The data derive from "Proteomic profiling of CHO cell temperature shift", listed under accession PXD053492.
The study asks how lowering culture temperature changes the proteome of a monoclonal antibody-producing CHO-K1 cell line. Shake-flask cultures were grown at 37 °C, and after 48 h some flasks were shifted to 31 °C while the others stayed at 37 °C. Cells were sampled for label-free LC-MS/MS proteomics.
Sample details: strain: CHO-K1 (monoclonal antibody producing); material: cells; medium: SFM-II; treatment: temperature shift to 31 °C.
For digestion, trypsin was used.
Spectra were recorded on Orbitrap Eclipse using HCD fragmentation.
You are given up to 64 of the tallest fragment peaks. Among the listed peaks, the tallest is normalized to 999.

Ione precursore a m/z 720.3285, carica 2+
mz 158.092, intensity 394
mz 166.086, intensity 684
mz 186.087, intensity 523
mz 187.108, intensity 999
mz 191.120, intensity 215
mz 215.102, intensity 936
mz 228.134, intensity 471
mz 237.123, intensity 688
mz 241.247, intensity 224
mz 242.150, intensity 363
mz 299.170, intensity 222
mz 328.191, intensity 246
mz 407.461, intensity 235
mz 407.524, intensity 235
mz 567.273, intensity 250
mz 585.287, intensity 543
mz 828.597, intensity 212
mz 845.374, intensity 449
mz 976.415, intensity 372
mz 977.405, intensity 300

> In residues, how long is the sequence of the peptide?
12 residues in total.

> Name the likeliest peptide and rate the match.
DVLQEMEMLNAF
Probability correct: 0.99

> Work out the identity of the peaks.
158.092 = int NA-CO; 166.086 = y1; 186.087 = int NA; 187.108 = a2; 215.102 = b2; 228.134 = int LN; 237.123 = y2; 242.150 = int LQ; 299.170 = int LNA; 567.273 = b5-H2O; 585.287 = b5; 845.374 = b7; 976.415 = b8

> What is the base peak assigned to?
Peak at m/z 187.108, assigned a2: the first 2 residues (DV), charge 1+, minus CO.

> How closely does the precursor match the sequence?
Against the calculated m/z of 720.3309, the error is -3.3 ppm.